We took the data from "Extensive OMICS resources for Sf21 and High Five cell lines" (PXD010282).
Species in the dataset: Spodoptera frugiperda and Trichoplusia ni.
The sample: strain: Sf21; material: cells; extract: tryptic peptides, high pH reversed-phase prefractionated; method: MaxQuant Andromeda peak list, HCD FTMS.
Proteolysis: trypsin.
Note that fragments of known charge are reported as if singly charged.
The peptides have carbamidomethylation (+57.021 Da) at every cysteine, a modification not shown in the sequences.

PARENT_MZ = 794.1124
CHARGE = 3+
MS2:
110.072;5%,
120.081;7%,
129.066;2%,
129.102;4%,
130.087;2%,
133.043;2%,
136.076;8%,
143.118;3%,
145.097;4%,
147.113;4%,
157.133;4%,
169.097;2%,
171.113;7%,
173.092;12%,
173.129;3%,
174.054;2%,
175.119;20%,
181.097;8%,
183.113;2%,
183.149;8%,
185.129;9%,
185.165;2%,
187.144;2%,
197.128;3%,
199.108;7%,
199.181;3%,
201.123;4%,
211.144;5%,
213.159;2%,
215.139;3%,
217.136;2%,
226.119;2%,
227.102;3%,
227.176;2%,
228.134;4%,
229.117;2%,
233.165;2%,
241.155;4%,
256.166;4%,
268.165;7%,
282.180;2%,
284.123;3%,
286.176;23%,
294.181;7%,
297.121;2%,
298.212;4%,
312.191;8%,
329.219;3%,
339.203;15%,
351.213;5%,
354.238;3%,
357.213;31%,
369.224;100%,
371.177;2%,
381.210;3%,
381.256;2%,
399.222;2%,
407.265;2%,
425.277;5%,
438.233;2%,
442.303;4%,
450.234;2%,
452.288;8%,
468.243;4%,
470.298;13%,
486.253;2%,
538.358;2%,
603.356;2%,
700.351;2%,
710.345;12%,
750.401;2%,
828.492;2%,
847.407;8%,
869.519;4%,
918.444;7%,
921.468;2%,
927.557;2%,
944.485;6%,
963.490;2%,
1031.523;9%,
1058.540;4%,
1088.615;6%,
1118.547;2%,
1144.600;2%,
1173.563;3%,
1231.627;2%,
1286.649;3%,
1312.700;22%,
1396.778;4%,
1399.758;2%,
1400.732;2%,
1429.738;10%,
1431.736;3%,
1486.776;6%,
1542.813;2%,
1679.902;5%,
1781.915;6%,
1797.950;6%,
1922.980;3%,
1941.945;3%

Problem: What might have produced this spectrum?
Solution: TALAILPTLSSPALLAHPEDPPR
Match confidence: firm
Close rivals: none close

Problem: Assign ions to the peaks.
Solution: 110.072: immonium H, 145.097: a2, 157.133: int(AL-CO), 169.097: int(PA), 171.113: int(PT-CO), 173.092: b2, 173.129: int(LS-CO), 175.119: y1, 181.097: int(PT-H2O), 183.113: int(LS-H2O), 183.149: int(LP-CO), 185.129: int(AL), 187.144: int(TL-CO), 197.128: int(TL-H2O), 199.108: int(PT), 199.181: int(IL-CO), 201.123: int(LS), 211.144: int(LP), 215.139: int(TL), 227.102: int(PE), 227.176: int(IL), 256.166: int(ALA), 268.165: b3-H2O, 282.180: int(PAL), 286.176: b3, 294.181: int(LPT-H2O), 298.212: int(LAI), 312.191: int(LPT), 329.219: a4, 339.203: b4-H2O, 351.213: y3-H2O, 357.213: b4, 369.224: y3, 399.222: int(PTLS), 425.277: int(ILPT), 442.303: a5, 452.288: b5-H2O, 470.298: b5, 486.253: int(PTLSS), 710.345: y6, 847.407: y7, 918.444: y8, 1031.523: y9, 1144.600: y10, 1312.700: y12, 1486.776: y14, 1797.950: y17